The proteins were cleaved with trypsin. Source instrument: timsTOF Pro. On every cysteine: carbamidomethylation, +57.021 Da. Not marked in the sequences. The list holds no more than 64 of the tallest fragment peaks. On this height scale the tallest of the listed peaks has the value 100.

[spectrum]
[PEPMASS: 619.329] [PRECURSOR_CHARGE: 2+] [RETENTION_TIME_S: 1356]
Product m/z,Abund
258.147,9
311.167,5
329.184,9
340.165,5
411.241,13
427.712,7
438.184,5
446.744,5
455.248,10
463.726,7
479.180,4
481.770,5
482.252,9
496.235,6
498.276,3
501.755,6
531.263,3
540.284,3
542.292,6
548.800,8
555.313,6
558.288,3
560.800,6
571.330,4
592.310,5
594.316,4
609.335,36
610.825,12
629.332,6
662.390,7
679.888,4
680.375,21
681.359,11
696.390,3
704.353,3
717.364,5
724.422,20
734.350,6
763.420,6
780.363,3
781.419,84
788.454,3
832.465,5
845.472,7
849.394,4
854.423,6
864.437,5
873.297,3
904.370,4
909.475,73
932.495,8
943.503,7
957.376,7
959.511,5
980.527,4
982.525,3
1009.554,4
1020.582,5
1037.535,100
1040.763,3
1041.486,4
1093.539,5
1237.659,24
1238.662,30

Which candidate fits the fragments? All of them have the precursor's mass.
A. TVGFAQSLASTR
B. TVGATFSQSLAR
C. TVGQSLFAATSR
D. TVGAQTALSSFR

Selected: D, TVGAQTALSSFR. A count of matched b and y ions gives 3 for A, 6 for B, 3 for C and 11 for D.

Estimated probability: 99%
Annotated peaks:
| m/z | ion |
|---|---|
| 609.335 | y5 |
| 680.375 | y6 |
| 781.419 | y7 |
| 909.475 | y8 |
| 455.248 | y8^2 |
| 980.527 | y9 |
| 1037.535 | y10 |
| 258.147 | b3 |
| 329.184 | b4 |
| 558.288 | b6 |
| 629.332 | b7 |
| 592.310 | y5-NH3 |
| 763.420 | y7-H2O |
| 482.252 | y9-NH3^2 |
| 311.167 | b4-H2O |
| 540.284 | b6-H2O |
| 610.825 | prec-NH3^2 |
| 1237.659 | prec |
| 1238.662 | prec M+1 |